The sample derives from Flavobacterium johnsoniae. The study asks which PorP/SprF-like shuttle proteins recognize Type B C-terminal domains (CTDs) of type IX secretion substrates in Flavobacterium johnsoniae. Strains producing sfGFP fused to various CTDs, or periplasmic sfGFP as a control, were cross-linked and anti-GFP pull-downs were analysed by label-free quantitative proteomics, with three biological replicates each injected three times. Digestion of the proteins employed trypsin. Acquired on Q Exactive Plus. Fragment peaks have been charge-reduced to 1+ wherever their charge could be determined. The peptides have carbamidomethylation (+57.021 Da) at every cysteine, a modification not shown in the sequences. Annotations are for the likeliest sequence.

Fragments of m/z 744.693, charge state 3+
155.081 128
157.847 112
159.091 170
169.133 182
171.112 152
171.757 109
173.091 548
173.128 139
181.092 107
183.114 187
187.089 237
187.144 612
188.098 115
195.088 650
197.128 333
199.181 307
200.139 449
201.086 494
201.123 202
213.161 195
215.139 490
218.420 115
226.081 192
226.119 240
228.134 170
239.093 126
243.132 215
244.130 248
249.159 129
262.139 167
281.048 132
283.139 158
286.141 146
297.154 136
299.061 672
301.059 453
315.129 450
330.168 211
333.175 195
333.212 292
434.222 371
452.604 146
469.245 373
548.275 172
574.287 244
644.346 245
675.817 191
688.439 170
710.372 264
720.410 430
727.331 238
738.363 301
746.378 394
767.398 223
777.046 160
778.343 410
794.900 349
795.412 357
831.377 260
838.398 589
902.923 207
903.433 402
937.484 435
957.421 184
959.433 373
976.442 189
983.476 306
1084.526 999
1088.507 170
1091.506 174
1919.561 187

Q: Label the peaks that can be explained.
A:
mz,ion
767.40,y6
983.48,y8
1084.53,y9
738.36,y12^2
794.90,y13^2
838.40,y14^2
902.92,y15^2
201.09,b2
315.13,b3
173.09,a2
330.17,internal IES

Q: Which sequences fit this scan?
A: AENIESLYDITTDERFTSK, 0.99